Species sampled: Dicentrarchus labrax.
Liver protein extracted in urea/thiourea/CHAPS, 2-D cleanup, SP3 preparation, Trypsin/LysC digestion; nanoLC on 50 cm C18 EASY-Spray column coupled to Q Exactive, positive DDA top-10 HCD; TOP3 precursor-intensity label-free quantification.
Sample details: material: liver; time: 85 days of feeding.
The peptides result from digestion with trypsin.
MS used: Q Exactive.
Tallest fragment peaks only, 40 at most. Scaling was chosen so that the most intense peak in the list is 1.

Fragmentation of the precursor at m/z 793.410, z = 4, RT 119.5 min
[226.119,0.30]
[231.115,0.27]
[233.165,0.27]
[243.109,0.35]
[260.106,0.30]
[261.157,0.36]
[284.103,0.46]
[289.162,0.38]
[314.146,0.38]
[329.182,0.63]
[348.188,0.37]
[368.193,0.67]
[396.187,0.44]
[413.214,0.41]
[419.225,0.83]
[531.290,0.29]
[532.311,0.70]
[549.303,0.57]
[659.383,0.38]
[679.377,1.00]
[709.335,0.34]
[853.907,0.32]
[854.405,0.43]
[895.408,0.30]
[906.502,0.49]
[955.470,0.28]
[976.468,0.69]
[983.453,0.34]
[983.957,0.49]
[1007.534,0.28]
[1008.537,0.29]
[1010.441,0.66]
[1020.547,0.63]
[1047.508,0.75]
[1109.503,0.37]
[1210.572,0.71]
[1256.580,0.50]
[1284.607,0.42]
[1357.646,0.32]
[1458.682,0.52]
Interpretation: NVISKDLEEETGLHTGWIQNGGLFIASNK
Assignment confidence: 90%
Next best: none
Molecular formula: C140H220N38O46
Bonds covered: 10 of 28
Protein: Sarcosine dehydrogenase, mitochondrial (sardh, A0A8C4NZ72)
Residues: 128-156
Peaks accounted for:
ion	m/z
y6	679.377
y4	419.225
y5	532.311
b6++	329.182
y10	1020.547
y9	906.502
b16-NH3++ isotope	854.405
IQNG internal	413.214
y3	348.188
y2	261.157
b16-NH3++	853.907
b17++	955.470
y19++	1007.534
Likely co-fragmented peptide: SIQFVDWC(cam)PTGFK, charge 2, m/z 792.88; its peaks: y5 549.303, y6 709.335, y7 895.408, y8 1010.441, y9 1109.503, y10 1256.580